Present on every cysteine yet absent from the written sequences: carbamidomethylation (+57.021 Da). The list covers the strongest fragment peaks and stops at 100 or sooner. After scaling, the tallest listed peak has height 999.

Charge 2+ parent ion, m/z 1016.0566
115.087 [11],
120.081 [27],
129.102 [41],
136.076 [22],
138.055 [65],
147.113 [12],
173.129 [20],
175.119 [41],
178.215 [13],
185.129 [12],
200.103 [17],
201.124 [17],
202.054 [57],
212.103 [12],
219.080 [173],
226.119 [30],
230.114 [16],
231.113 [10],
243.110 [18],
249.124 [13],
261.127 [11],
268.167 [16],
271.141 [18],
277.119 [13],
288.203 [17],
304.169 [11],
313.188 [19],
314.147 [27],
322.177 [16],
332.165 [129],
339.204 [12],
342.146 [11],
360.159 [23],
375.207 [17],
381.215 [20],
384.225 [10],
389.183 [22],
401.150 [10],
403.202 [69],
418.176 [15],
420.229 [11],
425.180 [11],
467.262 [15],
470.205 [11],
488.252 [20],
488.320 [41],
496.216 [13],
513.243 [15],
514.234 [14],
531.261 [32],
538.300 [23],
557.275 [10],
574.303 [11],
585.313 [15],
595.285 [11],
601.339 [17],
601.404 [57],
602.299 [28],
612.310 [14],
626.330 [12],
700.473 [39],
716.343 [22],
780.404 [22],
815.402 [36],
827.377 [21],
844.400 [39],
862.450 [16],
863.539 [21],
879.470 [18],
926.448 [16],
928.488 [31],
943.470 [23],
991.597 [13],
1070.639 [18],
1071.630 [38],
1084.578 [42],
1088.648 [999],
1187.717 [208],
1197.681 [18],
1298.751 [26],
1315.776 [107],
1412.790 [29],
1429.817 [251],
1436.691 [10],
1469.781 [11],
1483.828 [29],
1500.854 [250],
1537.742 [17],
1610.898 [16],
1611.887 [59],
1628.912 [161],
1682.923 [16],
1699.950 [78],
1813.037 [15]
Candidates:
  AM[+15.9949]IAQANQVPQYVLSLLR - 0.99
Theoretical neutral mass: 2030.0983 Da; Observed mass: 2030.099 Da
Assigned peaks: 136.076 imm. Y, 173.129 LS-CO internal, 175.119 y1, 185.129 IA internal, 200.103 AQ internal, 201.124 LS internal, 219.080 b2, 226.119 PQ internal, 243.110 NQ internal, 261.127 M[+15.9949]I internal, 268.167 b3-CH4SO, 271.141 AQA internal, 288.203 y2, 304.169 a3, 313.188 IAQ internal, 314.147 QAN internal, 332.165 b3, 339.204 b4-CH4SO, 375.207 a4, 384.225 IAQA internal, 389.183 PQY internal, 403.202 b4, 467.262 b5-CH4SO, 488.252 VPQY internal, 488.320 y4, 514.234 b5-NH3, 531.261 b5, 538.300 b6-CH4SO, 574.303 a6, 601.339 PQYVL internal, 601.404 y5, 602.299 b6, 700.473 y6, 716.343 b7, 780.404 b8-CH4SO, 827.377 b8-NH3, 844.400 b8, 863.539 y7, 879.470 b9-CH4SO, 926.448 b9-NH3, 943.470 b9, 991.597 y8, 1070.639 y9-H2O, 1071.630 y9-NH3, 1088.648 y9, 1187.717 y10, 1298.751 y11-NH3, 1315.776 y11, 1412.790 y12-NH3, 1429.817 y12, 1483.828 y13-NH3, 1500.854 y13, 1610.898 y14-H2O, 1611.887 y14-NH3, 1628.912 y14, 1682.923 y15-NH3, 1699.950 y15, 1813.037 y16

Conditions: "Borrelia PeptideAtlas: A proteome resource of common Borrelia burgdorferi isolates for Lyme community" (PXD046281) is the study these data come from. Sample organism: Borreliella burgdorferi.